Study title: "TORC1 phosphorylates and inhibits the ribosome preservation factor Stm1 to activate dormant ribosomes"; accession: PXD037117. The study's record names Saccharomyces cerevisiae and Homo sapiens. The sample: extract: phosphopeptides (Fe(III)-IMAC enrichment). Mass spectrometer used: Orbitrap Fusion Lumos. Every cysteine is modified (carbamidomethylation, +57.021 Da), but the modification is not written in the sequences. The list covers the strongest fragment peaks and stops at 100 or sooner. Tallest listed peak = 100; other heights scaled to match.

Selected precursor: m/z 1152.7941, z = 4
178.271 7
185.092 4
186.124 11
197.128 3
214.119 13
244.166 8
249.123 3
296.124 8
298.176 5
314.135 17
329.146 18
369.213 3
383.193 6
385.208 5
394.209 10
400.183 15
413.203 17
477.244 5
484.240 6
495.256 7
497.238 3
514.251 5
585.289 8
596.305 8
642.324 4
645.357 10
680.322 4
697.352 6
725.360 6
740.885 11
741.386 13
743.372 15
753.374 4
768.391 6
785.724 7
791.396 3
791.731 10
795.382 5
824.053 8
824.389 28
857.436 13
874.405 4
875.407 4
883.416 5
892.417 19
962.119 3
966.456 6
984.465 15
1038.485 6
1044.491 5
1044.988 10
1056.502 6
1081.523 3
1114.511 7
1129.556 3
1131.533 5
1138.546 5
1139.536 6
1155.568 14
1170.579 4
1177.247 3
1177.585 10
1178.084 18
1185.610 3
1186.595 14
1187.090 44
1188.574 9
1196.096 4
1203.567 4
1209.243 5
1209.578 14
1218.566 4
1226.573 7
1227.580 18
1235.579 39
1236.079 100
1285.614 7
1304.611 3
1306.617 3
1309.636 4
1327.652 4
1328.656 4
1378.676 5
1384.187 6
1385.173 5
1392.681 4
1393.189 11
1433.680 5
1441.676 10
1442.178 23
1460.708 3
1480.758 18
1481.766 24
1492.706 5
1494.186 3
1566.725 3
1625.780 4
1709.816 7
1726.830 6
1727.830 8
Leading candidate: NVDAPVTADTPPAQTFTPSEVPPSTPQQSS[+79.9663]PPTAKEPDSSNLPK [high] / NVDAPVTADTPPAQTFTPSEVPPSTPQQS[+79.9663]SPPTAKEPDSSNLPK [very low]
The doubt is over which residue is modified.
Modified residues: phosphorylation on S30 | Elemental formula: C196H308N51O75P | Theoretical neutral mass: 4607.1592 Da | Explained intensity: 64% | Cleavages seen: 20 of 43 | Observed mass: 4607.147 Da | Order not fixed by the main ion series: N1-V2, P12-F16, P18-V21, P22-T25, P26-S29, P31-T33, A34-E36, P37-D38, S39-L42, P43-K44
Ion assignments (best match):
y23^2 iso1	1236.079
y23^2	1235.579
y15^2	824.389
y14 iso1	1481.766
y27^2 iso1	1442.178
b3	329.146
y14	1480.758
internal DTP	314.135
internal PSEV	413.203
b10	984.465
b4	400.183
y23-H3PO4^2	1186.595
b2	214.119
y8	857.436
y14^2 iso1	741.386
y14^2	740.885
y27-H3PO4^2 iso1	1393.189
a2	186.124
y19^2 iso1	1044.988
y27^2	1441.676
y6	645.357
internal PPAQ	394.209
b17 iso1	1727.830
y23^3	824.053
y2	244.166
internal DTP-H2O	296.124
b6	596.305
internal PVTADT	585.289
internal PPAQT	495.256
b17-NH3	1709.816
y23-H2O^2	1226.573
b17	1726.830
internal VDAP	383.193
internal PVTAD	484.240
b8	768.391
b10-H2O	966.456
b7	697.352
b9	883.416
internal PVT	298.176
y19^2	1044.491
internal PPAQTF	642.324
y27-H3PO4^2	1392.681
b16	1625.780
internal PS	185.092
b7-NH3	680.322
y37^3	1304.611
b5	497.238
b11	1081.523
internal APVT	369.213
internal TF	249.123
b15-H2O	1460.708
internal PV	197.128
y11	1185.610